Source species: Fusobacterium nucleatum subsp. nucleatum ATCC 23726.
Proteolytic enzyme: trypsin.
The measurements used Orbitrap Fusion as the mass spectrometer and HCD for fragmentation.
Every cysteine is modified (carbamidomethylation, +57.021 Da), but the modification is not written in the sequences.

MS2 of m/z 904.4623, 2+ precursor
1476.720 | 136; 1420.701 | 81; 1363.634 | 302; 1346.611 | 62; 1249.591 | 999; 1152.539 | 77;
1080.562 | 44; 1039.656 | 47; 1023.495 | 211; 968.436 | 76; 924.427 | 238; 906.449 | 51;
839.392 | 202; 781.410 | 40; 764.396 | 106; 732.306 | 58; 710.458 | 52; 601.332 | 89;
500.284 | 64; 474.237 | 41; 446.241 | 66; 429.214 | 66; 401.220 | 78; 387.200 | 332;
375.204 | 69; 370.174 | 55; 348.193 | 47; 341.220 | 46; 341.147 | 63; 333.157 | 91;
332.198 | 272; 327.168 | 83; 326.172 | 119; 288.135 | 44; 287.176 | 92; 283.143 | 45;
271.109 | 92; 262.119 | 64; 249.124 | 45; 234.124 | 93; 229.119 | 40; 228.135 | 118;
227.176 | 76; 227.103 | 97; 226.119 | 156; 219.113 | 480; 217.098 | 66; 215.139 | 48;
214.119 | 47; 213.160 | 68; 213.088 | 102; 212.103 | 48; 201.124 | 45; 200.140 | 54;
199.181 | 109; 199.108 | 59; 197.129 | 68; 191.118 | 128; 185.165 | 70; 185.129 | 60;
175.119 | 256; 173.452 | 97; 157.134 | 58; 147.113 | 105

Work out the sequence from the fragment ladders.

Given a precursor m/z of 904.4623 and a charge of 2+, the neutral mass equals 1806.910 Da.

y series | from C-terminus | start H2O + H+ (19.018):
y1 175.119: +156.101 = R
y3 387.200: +212.081 = tentatively D + P, order unknown
y4 500.284: +113.084 = L/I
y5 601.332: +101.048 = T
y6 764.396: +163.064 = Y
y7 924.427: +160.031 = C(+57.02)
y8 1023.495: +99.068 = V
y9 1152.539: +129.044 = E
y10 1249.591: +97.052 = P
y11 1363.634: +114.043 = N
y12 1476.720: +113.086 = L/I
Gap between the last y ion and the whole peptide (MH+): 331.20 = residues left unassigned

b ions in order from the N-terminus, measured from a proton (1.007):
b2 219.113: +218.106 = tentatively A + F, order unknown
b3 332.198: +113.085 = L/I

Sequence with mass gaps: [218.106]LLNPEVCYTL[212.081]R. L is written for L/I.

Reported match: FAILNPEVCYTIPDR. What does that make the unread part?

FA weighs 218.106, for the gap of 218.106.
PD weighs 212.080, for the gap of 212.081.
Calculated mass 1806.897 Da; observed 1806.910 Da.

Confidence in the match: 90%
Annotated peaks: int. AI-CO = 157.134; y1 = 175.119; int. AI = 185.129; a2 = 191.118; int. TI-H2O = 197.129; int. PE-CO = 199.108; int. IL-CO = 199.181; int. LN-CO = 200.140; int. EV-CO = 201.124; int. NP = 212.103; int. PD = 213.088; int. TI = 215.139; b2 = 219.113; int. PE = 227.103; int. IL = 227.176; int. LN = 228.135; int. EV = 229.119; int. PEV = 326.172; b3 = 332.198; int. NPE = 341.147; int. ILN = 341.220; y3-NH3 = 370.174; y3 = 387.200; y4 = 500.284; y5 = 601.332; y6 = 764.396; y7 = 924.427; y8 = 1023.495; y9 = 1152.539; y10 = 1249.591; y11-NH3 = 1346.611; y11 = 1363.634; y12 = 1476.720